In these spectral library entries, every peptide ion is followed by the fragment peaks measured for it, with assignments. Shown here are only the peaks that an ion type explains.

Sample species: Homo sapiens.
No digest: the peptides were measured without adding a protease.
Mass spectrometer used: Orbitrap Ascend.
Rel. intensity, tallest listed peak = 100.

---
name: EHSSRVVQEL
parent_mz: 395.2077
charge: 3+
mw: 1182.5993
peakList:
- [110.071, 24, "immonium H"]
- [132.102, 28, "y1"]
- [243.134, 21, "y2-H2O"]
- [249.098, 42, "b2-H2O"]
- [267.109, 46, "b2"]
- [348.675, 16, "b6++"]
- [579.266, 41, "b5-H2O"]
- [678.334, 43, "b6-H2O"]
- [777.398, 100, "b7-H2O"]
- [795.414, 81, "b7"]
- [905.459, 56, "b8-H2O"]
- [923.476, 59, "b8"]
- [1034.502, 27, "b9-H2O"]
Confidence: 99%

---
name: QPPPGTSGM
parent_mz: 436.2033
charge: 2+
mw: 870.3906
peakList:
- [150.058, 100, "y1"]
- [159.076, 26, "internal GT"]
- [207.080, 65, "y2"]
- [208.108, 23, "b2-H2O"]
- [209.092, 67, "b2-NH3"]
- [252.134, 22, "internal PPG"]
- [294.112, 11, "y3"]
- [305.161, 10, "b3-H2O"]
- [353.183, 28, "internal PPGT"]
- [440.215, 21, "internal PPGTS"]
- [459.235, 14, "b5-H2O"]
- [497.236, 16, "internal PPGTSG"]
- [549.234, 17, "y6"]
- [560.283, 12, "b6-H2O"]
- [646.286, 38, "y7"]
- [647.318, 24, "b7-H2O"]
- [704.337, 51, "b8-H2O"]
- [722.347, 14, "b8"]
Confidence: 99%